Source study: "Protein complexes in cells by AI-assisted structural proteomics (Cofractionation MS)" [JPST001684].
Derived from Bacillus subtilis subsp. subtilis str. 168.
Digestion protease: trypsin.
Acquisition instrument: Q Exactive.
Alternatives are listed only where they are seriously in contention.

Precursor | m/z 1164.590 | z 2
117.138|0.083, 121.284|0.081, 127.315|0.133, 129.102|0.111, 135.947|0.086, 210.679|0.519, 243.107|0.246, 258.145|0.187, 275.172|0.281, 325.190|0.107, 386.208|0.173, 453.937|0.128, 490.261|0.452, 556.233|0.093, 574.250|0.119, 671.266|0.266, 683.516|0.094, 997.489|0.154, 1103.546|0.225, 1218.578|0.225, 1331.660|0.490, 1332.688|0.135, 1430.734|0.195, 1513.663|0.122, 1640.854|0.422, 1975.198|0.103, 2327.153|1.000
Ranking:
1. TTENQNPLVLDKNEEISQQK: very likely, 90%
Elemental formula: C97H162N28O38; Monoisotopic mass: 2327.1605 Da; Backbone bonds with an ion: 8 of 19; Protein match: Uncharacterized protein YceH (yceH, O34833); Position in protein: 2-21; Precursor neutral mass: 2327.165 Da
Peak labels: y1-H2O at 129.102 | int(NQ) at 243.107 | y2-NH3 at 258.145 | y2 at 275.172 | y3-NH3 at 386.208 | y4 at 490.261 | b5-H2O at 556.233 | b5 at 574.250 | b6-NH3 at 671.266 | b9 at 997.489 | y9 at 1103.546 | y10 at 1218.578 | y11 at 1331.660 | y12 at 1430.734 | y14 at 1640.854